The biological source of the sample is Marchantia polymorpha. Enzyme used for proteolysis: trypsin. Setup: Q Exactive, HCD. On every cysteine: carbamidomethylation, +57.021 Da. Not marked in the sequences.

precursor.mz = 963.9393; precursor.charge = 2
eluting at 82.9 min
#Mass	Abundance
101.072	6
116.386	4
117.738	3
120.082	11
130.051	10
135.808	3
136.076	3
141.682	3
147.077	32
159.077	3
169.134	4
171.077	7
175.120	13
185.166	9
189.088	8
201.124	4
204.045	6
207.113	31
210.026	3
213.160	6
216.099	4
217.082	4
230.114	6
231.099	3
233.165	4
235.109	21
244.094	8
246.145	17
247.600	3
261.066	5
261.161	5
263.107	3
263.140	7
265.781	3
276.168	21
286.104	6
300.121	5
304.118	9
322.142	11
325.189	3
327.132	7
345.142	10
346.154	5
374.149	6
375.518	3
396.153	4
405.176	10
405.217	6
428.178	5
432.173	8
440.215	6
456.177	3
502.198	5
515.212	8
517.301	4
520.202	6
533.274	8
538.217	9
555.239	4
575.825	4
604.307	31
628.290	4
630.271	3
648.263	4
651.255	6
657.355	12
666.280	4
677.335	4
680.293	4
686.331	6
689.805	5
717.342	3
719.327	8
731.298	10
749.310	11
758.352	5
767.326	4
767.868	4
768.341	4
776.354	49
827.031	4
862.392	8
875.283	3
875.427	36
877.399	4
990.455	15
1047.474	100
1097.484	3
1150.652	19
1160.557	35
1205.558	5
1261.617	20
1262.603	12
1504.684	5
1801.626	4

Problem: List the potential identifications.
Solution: SFSTDQTIGDVGDAQETR (99%)

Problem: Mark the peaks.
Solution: y(10) (1047.474), y(7) (776.354), y(8) (875.427), y(11) (1160.557), a(2) (207.113), y(5) (604.307), b(2) (235.109), y(2) (276.168), y(12) (1261.617), y(9) (990.455), y(1) (175.120), immonium F (120.082), b(7)-H2O (749.310), b(3) (322.142), int TDQ (345.142), b(4)-H2O (405.176), b(5) (538.217), int STD (304.118), b(8)-H2O (862.392), y(4) (533.274), int DQ (244.094), int STDQ (432.173), int ST (189.088), int TDQ-H2O (327.132), int ST-H2O (171.077), immonium Q (101.072), b(5)-H2O (520.202), int STD-H2O (286.104), y(13)-H2O^2 (686.331), int QT (230.114), y(7)-H2O (758.352), y(14) (1504.684), b(7) (767.326), int DQ-CO (216.099), b(6) (666.280), int TD (217.082), b(6)-H2O (648.263), int ET (231.099)

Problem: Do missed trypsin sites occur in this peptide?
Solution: No site was missed.